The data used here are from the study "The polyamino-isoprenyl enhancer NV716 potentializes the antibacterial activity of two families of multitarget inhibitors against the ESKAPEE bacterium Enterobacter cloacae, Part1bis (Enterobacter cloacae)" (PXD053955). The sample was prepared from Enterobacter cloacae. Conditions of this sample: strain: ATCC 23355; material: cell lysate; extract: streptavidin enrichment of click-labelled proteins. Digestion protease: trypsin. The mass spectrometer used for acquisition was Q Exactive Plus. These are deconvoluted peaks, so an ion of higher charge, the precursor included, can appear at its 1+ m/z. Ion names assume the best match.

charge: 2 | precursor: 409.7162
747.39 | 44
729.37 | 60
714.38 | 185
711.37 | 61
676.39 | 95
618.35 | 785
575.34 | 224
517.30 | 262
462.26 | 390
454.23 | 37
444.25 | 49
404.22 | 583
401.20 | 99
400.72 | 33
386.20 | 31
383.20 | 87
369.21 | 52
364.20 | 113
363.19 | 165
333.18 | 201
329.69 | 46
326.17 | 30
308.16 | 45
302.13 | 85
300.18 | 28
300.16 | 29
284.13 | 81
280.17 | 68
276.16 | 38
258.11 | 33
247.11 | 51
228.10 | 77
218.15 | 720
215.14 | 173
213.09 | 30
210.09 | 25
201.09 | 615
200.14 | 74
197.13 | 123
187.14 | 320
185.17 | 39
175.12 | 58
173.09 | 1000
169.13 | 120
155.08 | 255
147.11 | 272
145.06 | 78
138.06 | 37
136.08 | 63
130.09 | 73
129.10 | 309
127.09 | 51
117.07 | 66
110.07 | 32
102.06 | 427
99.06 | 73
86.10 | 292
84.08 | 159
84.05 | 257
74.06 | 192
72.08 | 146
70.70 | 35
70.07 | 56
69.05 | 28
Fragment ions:
- y1 +K, 147.11
- y2 +A, 218.15
- y3 +D, 333.18
- y4 +A, 404.22
- y5 +I, 517.30
- y6 +T, 618.35
- y7 +E, 747.39
- b2 +AE, 201.09
- b3 +T, 302.13
- y1-H2O, 129.10
- y1-NH3, 130.09
- y2-H2O, 200.14
- y4-H2O, 386.20
- y7-H2O, 729.37
- b3-H2O, 284.13
- a2, 173.09
- precursor-NH3(2+), 401.20
- internal-TI-CO, 187.14
- internal-TI-H2O, 197.13
- internal-TI, 215.14
- internal-ADA, 258.11
- internal-IAD, 300.16
- imm T, 74.06
- imm E-H2O, 84.05
- imm K-NH3, 84.08
- imm L/I, 86.10
- imm E, 102.06
Candidate peptides:
1. AETIADAK (0.99)
Calculated mass: 817.4181 Da
Backbone bonds with an ion: 7 of 7
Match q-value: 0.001
Protein's organism: Enterobacter cloacae
Measured neutral mass: 817.418 Da
Order not shown by the fragments: none